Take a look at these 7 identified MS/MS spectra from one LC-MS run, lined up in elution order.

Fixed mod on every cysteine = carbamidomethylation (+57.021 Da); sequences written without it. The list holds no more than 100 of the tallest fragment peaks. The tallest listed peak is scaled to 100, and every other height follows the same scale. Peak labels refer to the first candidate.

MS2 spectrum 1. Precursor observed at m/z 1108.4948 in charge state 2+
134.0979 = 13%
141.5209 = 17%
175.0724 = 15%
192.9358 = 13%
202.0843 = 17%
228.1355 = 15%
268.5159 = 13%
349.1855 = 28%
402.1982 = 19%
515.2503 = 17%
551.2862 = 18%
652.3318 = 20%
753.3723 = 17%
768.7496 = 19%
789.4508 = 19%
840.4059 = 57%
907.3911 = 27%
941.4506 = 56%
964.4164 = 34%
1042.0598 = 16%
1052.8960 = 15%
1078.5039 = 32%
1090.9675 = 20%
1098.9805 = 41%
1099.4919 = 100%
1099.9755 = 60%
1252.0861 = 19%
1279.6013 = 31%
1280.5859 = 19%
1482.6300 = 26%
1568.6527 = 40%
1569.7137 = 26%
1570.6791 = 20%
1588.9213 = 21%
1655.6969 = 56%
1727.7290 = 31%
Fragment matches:
* 349.1855 = y3
* 551.2862 = y5
* 652.3318 = y6
* 753.3723 = y7
* 840.4059 = y8
* 941.4506 = y9
* 1078.5039 = y10
* 1279.6013 = y12
* 1568.6527 = y15
* 1655.6969 = y16
* 907.3911 = y18²⁺
* 964.4164 = y19²⁺
* 175.0724 = b2
* 402.1982 = b4
* 1098.9805 = precursor-H2O²⁺
* 1099.4919 = precursor-NH3²⁺
* 202.0843 = internal NS
* 228.1355 = internal IN
ID: SSINSASSSDSNHTSTTTTSSR isolated at M+1
Estimated probability: 0.99
Calculated mass: 2213.9632 Da
Backbone bonds with an ion: 13 of 21
Species: Candida albicans

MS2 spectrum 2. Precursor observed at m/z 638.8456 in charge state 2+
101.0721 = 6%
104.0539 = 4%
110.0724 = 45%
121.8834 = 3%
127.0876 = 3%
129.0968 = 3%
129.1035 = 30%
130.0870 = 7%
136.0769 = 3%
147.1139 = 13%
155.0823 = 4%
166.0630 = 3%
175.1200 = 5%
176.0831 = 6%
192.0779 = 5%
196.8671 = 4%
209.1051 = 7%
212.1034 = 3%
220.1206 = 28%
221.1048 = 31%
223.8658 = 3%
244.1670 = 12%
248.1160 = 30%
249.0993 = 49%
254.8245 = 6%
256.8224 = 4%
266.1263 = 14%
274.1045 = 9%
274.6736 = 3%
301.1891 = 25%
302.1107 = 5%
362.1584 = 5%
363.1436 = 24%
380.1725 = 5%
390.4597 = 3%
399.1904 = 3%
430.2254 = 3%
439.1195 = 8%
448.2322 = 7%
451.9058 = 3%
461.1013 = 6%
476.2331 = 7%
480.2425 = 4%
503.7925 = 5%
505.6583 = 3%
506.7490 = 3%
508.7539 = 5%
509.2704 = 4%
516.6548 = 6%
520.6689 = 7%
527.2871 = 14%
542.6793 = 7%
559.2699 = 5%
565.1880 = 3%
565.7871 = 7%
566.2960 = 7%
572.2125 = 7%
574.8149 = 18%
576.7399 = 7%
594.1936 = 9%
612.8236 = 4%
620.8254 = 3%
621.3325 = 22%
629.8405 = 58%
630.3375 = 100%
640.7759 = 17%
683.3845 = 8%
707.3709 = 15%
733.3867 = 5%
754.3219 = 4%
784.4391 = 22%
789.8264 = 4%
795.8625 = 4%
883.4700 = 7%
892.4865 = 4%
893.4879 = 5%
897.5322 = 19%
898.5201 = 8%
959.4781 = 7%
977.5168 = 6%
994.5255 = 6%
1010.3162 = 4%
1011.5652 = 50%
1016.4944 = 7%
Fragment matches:
* 147.1139 = y1
* 244.1670 = y2
* 301.1891 = y3
* 527.2871 = y5
* 683.3845 = y6
* 784.4391 = y7
* 897.5322 = y8
* 1011.5652 = y9
* 574.8149 = y10²⁺
* 266.1263 = b2
* 380.1725 = b3
* 565.7871 = b10²⁺
* 129.1035 = y1-H2O
* 130.0870 = y1-NH3
* 509.2704 = y5-H2O
* 994.5255 = y9-NH3
* 566.2960 = y10-NH3²⁺
* 248.1160 = b2-H2O
* 249.0993 = b2-NH3
* 362.1584 = b3-H2O
* 363.1436 = b3-NH3
* 476.2331 = b4-NH3
* 733.3867 = b6-NH3
* 959.4781 = b8-NH3
* 480.2425 = b8-NH3²⁺
* 1016.4944 = b9-NH3
* 508.7539 = b9-NH3²⁺
* 101.0721 = a1
* 629.8405 = precursor-H2O²⁺
* 630.3375 = precursor-NH3²⁺
* 127.0876 = internal GP-CO
* 155.0823 = internal GP
* 110.0724 = imm(H)
ID: QHNLTRPEGPK
Estimated probability: 0.99
Calculated mass: 1275.6684 Da
Error: +6.5 ppm
Backbone bonds with an ion: 9 of 10
Species: Candida albicans

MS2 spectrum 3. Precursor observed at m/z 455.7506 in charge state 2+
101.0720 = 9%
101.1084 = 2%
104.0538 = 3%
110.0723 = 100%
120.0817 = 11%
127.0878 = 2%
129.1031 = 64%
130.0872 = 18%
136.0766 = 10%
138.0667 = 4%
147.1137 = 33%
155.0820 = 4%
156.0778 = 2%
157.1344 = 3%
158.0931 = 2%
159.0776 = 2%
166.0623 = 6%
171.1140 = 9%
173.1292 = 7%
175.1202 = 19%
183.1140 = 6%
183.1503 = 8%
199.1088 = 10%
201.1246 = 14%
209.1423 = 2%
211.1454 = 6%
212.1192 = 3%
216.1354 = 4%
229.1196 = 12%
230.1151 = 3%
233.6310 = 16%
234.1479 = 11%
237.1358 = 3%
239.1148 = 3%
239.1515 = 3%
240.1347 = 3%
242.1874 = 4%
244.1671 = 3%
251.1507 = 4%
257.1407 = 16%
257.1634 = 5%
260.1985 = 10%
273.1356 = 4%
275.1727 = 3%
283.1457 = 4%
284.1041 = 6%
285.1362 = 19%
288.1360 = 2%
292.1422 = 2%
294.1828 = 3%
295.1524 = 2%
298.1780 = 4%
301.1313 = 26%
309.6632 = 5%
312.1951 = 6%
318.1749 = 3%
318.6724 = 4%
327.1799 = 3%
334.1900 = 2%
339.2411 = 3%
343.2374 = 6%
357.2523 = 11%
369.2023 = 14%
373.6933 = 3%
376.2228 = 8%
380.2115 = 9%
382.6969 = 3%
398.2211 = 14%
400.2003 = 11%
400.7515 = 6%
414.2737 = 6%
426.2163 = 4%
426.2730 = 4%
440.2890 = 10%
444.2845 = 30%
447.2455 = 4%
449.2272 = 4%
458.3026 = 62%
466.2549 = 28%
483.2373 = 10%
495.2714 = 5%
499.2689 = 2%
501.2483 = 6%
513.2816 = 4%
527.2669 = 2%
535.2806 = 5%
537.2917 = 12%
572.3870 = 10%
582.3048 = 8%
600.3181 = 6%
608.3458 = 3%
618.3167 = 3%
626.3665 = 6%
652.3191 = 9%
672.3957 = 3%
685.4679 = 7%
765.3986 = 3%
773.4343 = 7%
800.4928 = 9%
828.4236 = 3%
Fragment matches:
* 147.1137 = y1
* 275.1727 = y2
* 376.2228 = y3
* 513.2816 = y4
* 257.1407 = y4²⁺
* 626.3665 = y5
* 773.4343 = y6
* 285.1362 = b2
* 398.2211 = b3
* 535.2806 = b4
* 382.6969 = b6²⁺
* 129.1031 = y1-H2O
* 130.0872 = y1-NH3
* 257.1634 = y2-H2O
* 495.2714 = y4-H2O
* 380.2115 = b3-H2O
* 618.3167 = b5-H2O
* 309.6632 = b5-H2O²⁺
* 373.6933 = b6-H2O²⁺
* 499.2689 = internal FIHT
* 101.0720 = imm(Q)
* 101.1084 = imm(K)
* 110.0723 = imm(H)
* 120.0817 = imm(F)
ID: HFIHTQK
Estimated probability: 0.99
Calculated mass: 909.4821 Da
Error: +5.0 ppm
Backbone bonds with an ion: 6 of 6
Species: Candida albicans

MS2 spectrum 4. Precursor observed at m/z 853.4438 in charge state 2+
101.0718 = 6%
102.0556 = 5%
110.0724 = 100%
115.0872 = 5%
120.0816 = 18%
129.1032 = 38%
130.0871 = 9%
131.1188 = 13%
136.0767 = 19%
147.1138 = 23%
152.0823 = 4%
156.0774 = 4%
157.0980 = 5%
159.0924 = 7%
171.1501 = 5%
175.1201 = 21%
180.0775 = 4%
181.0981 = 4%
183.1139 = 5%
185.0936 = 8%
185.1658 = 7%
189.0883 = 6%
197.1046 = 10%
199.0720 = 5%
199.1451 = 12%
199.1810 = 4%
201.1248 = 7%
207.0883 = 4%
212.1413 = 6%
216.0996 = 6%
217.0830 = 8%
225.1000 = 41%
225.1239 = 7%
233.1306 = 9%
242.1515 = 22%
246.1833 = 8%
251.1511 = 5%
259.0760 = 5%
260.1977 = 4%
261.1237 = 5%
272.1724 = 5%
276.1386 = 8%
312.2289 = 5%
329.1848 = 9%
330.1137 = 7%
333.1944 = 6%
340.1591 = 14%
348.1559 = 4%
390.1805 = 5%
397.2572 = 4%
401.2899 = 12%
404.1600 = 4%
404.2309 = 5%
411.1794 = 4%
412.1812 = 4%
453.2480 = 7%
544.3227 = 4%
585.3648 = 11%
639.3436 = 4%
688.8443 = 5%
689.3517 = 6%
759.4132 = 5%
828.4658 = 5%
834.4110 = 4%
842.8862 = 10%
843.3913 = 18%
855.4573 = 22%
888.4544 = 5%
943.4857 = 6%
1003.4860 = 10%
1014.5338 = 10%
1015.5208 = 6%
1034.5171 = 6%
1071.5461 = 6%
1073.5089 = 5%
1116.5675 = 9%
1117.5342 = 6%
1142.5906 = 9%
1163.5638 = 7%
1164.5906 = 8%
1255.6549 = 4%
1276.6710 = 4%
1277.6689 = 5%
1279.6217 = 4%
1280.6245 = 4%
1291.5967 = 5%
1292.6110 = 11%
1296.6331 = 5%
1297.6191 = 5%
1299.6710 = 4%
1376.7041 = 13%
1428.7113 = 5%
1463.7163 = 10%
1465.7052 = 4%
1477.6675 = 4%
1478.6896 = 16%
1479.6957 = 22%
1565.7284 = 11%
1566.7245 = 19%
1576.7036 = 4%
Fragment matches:
* 147.1138 = y1
* 260.1977 = y2
* 397.2572 = y3
* 544.3227 = y4
* 759.4132 = y6
* 888.4544 = y7
* 1003.4860 = y8
* 1116.5675 = y9
* 1279.6217 = y10
* 1376.7041 = y11
* 688.8443 = y11²⁺
* 1463.7163 = y12
* 242.1515 = b2
* 329.1848 = b3
* 129.1032 = y1-H2O
* 130.0871 = y1-NH3
* 225.1239 = b2-NH3
* 1291.5967 = b11-NH3
* 348.1559 = internal SPY
* 101.0718 = imm(Q)
* 102.0556 = imm(E)
* 110.0724 = imm(H)
* 120.0816 = imm(F)
* 136.0767 = imm(Y)
* 689.3517 = y11²⁺ M+1
* 1280.6245 = y10 M+1
* 1292.6110 = b11-NH3 M+1
ID: IQSPYLDESQFHIK isolated at M+1
Estimated probability: 0.99
Calculated mass: 1703.8519 Da
Backbone bonds with an ion: 11 of 13
Species: Candida albicans

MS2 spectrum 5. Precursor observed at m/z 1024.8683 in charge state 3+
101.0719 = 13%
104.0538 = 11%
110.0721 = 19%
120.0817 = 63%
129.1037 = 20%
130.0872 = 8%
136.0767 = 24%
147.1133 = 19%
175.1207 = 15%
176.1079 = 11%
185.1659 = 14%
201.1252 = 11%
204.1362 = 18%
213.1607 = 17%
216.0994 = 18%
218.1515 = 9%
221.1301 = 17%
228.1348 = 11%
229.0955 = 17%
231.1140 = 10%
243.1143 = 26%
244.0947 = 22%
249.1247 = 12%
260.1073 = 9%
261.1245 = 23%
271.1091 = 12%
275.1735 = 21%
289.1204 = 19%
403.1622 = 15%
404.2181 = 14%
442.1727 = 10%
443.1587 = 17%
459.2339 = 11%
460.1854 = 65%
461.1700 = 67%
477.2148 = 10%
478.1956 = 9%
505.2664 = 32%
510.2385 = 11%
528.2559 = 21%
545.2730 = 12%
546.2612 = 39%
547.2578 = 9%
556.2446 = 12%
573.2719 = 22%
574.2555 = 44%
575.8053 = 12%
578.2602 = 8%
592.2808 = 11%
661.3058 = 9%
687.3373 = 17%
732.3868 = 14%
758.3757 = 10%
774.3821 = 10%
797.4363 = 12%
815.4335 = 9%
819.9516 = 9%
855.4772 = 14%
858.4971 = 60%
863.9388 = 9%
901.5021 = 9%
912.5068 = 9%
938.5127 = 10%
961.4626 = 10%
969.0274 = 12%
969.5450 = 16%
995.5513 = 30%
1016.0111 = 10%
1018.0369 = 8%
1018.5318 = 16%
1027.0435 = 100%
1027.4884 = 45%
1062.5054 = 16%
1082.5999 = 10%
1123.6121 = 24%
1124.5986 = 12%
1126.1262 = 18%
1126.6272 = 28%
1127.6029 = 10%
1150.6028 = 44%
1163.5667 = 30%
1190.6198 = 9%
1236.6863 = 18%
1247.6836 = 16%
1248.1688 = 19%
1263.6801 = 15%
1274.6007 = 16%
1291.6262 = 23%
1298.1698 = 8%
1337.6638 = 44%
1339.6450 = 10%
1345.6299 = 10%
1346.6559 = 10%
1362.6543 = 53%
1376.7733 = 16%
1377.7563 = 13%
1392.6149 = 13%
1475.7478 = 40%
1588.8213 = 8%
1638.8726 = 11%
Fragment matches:
* 147.1133 = y1
* 218.1515 = y2
* 938.5127 = y8
* 1150.6028 = y10
* 575.8053 = y10²⁺
* 1263.6801 = y11
* 1376.7733 = y12
* 1638.8726 = y14
* 819.9516 = y14²⁺
* 855.4772 = y15²⁺
* 969.0274 = y17²⁺
* 1082.5999 = y19²⁺
* 1126.1262 = y20²⁺
* 1190.6198 = y21²⁺
* 1247.6836 = y22²⁺
* 1298.1698 = y23²⁺
* 249.1247 = b2
* 477.2148 = b4
* 578.2602 = b5
* 1362.6543 = b12
* 129.1037 = y1-H2O
* 130.0872 = y1-NH3
* 201.1252 = y2-NH3
* 231.1140 = b2-H2O
* 460.1854 = b4-NH3
* 1345.6299 = b12-NH3
* 221.1301 = a2
* 1018.5318 = precursor-H2O³⁺
* 110.0721 = imm(H)
* 120.0817 = imm(F)
* 136.0767 = imm(Y)
* 1126.6272 = y20²⁺ M+1
ID: FTNNTNESNLNIAYVIIPDREHNLAAK isolated at M+1
Estimated probability: 0.98
Calculated mass: 3070.5472 Da
Backbone bonds with an ion: 15 of 26
Species: Candida albicans

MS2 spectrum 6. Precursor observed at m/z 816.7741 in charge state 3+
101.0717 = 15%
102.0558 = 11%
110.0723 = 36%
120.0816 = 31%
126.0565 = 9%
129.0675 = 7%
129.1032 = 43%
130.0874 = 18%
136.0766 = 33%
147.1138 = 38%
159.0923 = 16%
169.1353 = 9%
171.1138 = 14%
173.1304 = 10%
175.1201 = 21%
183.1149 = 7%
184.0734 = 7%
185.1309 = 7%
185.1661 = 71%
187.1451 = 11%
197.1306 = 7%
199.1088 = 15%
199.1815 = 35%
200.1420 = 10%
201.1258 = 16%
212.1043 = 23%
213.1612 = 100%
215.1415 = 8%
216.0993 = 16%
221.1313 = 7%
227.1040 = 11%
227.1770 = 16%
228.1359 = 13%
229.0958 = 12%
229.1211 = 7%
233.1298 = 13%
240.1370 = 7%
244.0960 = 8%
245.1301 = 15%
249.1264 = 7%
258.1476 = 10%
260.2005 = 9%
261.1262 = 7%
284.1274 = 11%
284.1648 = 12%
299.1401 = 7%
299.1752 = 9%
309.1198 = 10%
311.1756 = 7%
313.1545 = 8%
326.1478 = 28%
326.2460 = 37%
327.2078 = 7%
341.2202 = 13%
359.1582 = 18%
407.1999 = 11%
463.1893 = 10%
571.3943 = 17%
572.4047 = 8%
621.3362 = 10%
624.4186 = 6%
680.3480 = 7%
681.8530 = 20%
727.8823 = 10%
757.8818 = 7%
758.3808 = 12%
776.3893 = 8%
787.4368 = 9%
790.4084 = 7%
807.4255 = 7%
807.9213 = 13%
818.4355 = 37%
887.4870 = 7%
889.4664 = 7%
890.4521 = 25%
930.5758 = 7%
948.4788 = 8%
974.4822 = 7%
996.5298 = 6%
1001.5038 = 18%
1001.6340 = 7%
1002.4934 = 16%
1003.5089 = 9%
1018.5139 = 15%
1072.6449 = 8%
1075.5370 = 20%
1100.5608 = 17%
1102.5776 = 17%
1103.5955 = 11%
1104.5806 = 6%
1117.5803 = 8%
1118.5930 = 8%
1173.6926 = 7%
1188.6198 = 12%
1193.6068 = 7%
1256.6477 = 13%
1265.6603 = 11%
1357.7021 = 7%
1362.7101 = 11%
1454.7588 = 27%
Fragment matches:
* 147.1138 = y1
* 407.1999 = y3
* 621.3362 = y5
* 1100.5608 = y9
* 1256.6477 = y11
* 1357.7021 = y12
* 1454.7588 = y13
* 727.8823 = y13²⁺
* 890.4521 = y16²⁺
* 1117.5803 = y20²⁺
* 213.1612 = b2
* 326.2460 = b3
* 129.1032 = y1-H2O
* 130.0874 = y1-NH3
* 258.1476 = y2-H2O
* 776.3893 = y14-NH3²⁺
* 185.1661 = a2
* 313.1545 = internal NPT
* 326.1478 = internal NNP
* 341.2202 = internal IIN
* 102.0558 = imm(E)
* 110.0723 = imm(H)
* 159.0923 = imm(W)
ID: LVIINNPNNPTGVVWGHTIMEK isolated at M+2
Estimated probability: 0.98
Calculated mass: 2445.2838 Da
Backbone bonds with an ion: 10 of 21
Species: Candida albicans

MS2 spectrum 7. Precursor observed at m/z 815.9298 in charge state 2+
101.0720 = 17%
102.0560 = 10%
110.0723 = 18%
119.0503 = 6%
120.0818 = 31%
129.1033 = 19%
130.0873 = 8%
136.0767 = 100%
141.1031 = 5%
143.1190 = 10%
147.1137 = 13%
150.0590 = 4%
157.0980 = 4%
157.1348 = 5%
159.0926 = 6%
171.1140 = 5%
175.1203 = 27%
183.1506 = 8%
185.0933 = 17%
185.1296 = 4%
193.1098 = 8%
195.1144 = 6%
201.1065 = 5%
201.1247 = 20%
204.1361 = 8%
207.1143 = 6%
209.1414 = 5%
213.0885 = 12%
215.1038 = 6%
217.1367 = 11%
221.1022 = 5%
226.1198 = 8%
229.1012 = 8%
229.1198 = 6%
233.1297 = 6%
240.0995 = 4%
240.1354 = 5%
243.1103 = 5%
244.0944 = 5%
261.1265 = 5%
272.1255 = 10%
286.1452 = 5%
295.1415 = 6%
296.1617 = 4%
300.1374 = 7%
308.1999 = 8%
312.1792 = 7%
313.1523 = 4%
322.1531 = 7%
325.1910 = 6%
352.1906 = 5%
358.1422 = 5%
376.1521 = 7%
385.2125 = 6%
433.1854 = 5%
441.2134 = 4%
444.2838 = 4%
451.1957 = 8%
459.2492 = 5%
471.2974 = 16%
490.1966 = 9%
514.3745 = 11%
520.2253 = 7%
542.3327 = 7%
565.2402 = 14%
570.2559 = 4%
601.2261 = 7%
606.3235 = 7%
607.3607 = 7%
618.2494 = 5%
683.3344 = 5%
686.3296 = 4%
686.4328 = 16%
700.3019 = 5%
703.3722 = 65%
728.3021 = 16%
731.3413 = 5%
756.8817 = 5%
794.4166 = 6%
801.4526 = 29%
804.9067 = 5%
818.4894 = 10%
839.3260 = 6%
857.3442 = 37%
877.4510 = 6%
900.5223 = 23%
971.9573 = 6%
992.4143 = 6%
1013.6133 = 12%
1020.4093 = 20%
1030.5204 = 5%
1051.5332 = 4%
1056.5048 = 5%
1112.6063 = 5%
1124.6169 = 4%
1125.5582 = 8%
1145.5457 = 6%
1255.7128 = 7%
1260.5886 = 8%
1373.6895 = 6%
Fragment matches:
* 175.1203 = y1
* 514.3745 = y4
* 801.4526 = y7
* 900.5223 = y8
* 1013.6133 = y9
* 1255.7128 = y11
* 213.0885 = b2
* 376.1521 = b3
* 490.1966 = b4
* 731.3413 = b6
* 358.1422 = b3-H2O
* 601.2261 = b5-NH3
* 185.0933 = a2
* 272.1255 = internal VN[+0.9840]G
* 385.2125 = internal LVN[+0.9840]G
* 101.0720 = imm(Q)
* 136.0767 = imm(Y)
ID: DPYNQLVN[+0.9840]GDLIIR
Estimated probability: 0.99
Calculated mass: 1629.8362 Da
Error: +5.4 ppm
Backbone bonds with an ion: 8 of 13
Species: Candida albicans

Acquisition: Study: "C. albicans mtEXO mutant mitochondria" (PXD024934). Organism(s): Candida albicans. Experimental condition: material: isolated mitochondria; extract: FASP trypsin digest. Cleavage enzyme: trypsin. Instrument and fragmentation method: LTQ Orbitrap Elite, HCD.